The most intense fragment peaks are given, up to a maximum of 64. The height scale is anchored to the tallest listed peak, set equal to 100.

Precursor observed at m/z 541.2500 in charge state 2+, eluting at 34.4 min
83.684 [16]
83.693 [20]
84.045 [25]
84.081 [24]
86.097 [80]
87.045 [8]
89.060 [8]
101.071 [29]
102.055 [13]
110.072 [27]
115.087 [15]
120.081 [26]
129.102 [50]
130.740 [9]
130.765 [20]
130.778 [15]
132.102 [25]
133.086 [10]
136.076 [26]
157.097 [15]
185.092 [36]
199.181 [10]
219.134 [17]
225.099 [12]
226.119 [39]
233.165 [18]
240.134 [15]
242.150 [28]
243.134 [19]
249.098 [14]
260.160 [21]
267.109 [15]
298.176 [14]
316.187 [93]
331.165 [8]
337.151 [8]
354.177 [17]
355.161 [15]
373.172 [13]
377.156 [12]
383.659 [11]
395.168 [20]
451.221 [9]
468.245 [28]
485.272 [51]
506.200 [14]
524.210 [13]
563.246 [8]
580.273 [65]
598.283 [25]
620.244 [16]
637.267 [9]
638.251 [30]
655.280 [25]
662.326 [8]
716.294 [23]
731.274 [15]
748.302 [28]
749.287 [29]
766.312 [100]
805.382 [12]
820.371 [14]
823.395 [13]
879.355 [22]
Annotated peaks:
- 132.102: y1 +L
- 219.134: y2 +S
- 316.187: y3 +P
- 267.109: b2 +EH
- 395.168: b3 +Q
- 524.210: b4 +E
- 638.251: b5 +N
- 766.312: b6 +Q
- 383.659: b6^2+
- 298.176: y3-H2O
- 249.098: b2-H2O
- 377.156: b3-H2O
- 506.200: b4-H2O
- 620.244: b5-H2O
- 748.302: b6-H2O
- 749.287: b6-NH3
- 102.055: a1
- 84.045: Imm-E-H2O
- 86.097: Imm-L/I
- 101.071: Imm-Q
- 110.072: Imm-H
Candidate: EHQENQPSL (confidence 0.99)
PTMs: none
Molecular formula: C44H68N14O18
Error: +1.7 ppm
Intensity explained: 42%
Backbone bonds with an ion: 7 of 8
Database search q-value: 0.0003
Protein's organism: Homo sapiens
Neutral mass: 1080.485 Da
Residues the ladder does not order: E1-H2

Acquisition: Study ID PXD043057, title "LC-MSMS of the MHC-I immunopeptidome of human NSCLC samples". Biological source: Homo sapiens. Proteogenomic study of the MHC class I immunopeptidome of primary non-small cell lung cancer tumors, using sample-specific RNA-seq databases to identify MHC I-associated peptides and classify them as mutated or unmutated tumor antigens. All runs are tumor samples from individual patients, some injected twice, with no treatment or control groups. Sample details: material: lung tumor tissue; clinical group: non-small cell lung carcinoma; extract: MHC class I immunoprecipitation (W6/32), eluted peptides. No digest: the peptides were measured without adding a protease. Measurements were performed with orbitrap as the instrument.